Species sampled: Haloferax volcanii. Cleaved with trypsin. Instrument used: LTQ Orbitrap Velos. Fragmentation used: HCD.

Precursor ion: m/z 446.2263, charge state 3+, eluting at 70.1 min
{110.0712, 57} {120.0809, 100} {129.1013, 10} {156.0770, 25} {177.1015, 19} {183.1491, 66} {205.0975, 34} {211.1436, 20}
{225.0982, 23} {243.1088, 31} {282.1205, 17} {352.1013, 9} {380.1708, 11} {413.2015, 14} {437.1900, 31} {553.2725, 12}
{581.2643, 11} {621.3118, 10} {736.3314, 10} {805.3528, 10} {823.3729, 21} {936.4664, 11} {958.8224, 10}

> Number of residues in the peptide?
Peptide length = 13 residues.

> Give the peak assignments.
156.0770 y1 +H, 243.1088 y2 +S, 380.1708 y3 +H, 437.1900 y4 +G, 621.3118 y6 +AL, 736.3314 y7 +D, 823.3729 y8 +S, 936.4664 y9 +L, 205.0975 b2 +FG, 225.0982 y2-H2O, 805.3528 y8-H2O, 177.1015 a2, 183.1491 internal PL-CO, 211.1436 internal PL, 282.1205 internal GHS, 413.2015 internal PLSD, 110.0712 immonium H, 120.0809 immonium F

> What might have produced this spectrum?
FGVPLSDALGHSH
ID confidence: 99%

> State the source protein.
Uncharacterized protein (JK351_10500, A0A8T5C0N4), residues 82 to 94 (not unique: other genes encoding it, 1).